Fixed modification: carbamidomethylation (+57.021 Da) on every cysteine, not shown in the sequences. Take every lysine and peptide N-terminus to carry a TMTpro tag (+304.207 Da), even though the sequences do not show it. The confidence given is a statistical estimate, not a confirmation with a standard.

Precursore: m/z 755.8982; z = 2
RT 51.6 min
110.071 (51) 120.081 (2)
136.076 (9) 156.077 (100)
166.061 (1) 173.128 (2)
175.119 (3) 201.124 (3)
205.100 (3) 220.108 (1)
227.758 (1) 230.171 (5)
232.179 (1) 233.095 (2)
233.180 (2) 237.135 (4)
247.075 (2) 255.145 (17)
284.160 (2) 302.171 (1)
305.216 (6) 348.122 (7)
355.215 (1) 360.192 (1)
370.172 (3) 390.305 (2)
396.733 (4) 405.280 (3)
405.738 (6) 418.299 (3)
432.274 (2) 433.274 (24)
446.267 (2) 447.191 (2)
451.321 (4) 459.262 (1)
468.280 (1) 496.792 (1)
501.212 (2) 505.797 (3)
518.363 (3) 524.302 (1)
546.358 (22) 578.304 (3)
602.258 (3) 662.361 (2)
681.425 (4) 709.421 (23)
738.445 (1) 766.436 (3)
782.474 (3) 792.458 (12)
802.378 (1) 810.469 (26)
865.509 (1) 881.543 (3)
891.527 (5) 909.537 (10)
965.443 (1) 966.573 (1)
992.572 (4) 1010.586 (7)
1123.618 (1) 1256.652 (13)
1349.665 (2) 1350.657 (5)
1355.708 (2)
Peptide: QLYTVTMDVH (99%)
Intensity explained: 84%
Bond coverage: 9 of 9
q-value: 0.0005
Neutral mass: 1509.782 Da
Cleavage: one end was not made by the enzyme
Matched peaks:
m/z 156.08: y1 +H
m/z 255.15: y2 +V
m/z 370.17: y3 +D
m/z 501.21: y4 +M
m/z 602.26: y5 +T
m/z 802.38: y7 +TV
m/z 965.44: y8 +Y
m/z 433.27: b1 +Q
m/z 546.36: b2 +L
m/z 709.42: b3 +Y
m/z 810.47: b4 +T
m/z 909.54: b5 +V
m/z 1010.59: b6 +T
m/z 1256.65: b8 +MD
m/z 237.14: y2-H2O
m/z 792.46: b4-H2O
m/z 891.53: b5-H2O
m/z 992.57: b6-H2O
m/z 1123.62: b7-H2O
m/z 405.28: a1
m/z 518.36: a2
m/z 681.43: a3
m/z 782.47: a4
m/z 881.54: a5
m/z 173.13: int TV-CO
m/z 201.12: int TV
m/z 205.10: int TM-CO
m/z 233.10: int TM
m/z 247.08: int MD
m/z 284.16: int TVT-H2O
m/z 302.17: int TVT
m/z 348.12: int TMD
m/z 447.19: int VTMD
m/z 110.07: imm H
m/z 136.08: imm Y
m/z 305.22: intact tag

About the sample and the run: Organism of origin: Homo sapiens. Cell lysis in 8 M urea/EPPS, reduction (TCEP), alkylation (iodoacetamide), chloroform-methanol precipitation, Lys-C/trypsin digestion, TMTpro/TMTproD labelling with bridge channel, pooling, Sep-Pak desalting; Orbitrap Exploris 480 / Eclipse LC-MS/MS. Experimental condition: material: cells. Proteolysis: trypsin. The data were collected using HCD fragmentation.